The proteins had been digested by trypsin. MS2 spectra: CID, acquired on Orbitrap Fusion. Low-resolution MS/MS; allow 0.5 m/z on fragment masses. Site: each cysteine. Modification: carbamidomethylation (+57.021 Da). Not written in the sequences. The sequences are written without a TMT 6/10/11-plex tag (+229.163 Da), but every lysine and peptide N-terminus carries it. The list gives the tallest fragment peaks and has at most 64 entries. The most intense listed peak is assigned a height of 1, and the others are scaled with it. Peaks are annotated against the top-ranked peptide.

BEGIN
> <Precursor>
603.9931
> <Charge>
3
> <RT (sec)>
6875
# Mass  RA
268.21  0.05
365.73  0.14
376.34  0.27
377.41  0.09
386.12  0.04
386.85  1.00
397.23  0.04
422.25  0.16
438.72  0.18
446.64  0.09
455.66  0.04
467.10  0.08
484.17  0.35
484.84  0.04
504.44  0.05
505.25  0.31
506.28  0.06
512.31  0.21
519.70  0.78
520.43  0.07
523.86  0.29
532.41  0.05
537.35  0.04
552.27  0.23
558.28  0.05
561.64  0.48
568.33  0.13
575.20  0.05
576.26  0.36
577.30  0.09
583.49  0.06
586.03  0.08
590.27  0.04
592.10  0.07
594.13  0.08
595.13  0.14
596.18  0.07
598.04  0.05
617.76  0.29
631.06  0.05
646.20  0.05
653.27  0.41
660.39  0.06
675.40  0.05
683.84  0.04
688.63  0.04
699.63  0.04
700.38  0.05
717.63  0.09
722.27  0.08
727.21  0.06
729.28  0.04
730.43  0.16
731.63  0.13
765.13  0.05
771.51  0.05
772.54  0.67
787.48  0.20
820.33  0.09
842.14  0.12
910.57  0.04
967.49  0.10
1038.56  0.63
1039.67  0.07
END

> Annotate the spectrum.
376.34 y1; 377.41 y1 isotope; 386.85 y5++; 422.25 y6++; 484.17 b6++; 505.25 y2; 506.28 y2 isotope; 519.70 b7++; 568.33 b8++; 576.26 y3 or y8++; 617.76 b9++; 653.27 b10++; 660.39 b4; 675.40 y4; 772.54 y5; 820.33 b5; 967.49 b6; 1038.56 b7; 1039.67 b7 isotope

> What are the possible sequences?
  LMDACFAPVAEK | near certain

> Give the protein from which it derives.
Leucine Rich Repeat family protein (PAPYR_9431, A0ABQ8UD39), residues 166 to 177.

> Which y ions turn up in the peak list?
y1, y2, y4, y5 and y6.

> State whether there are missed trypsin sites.
No missed sites.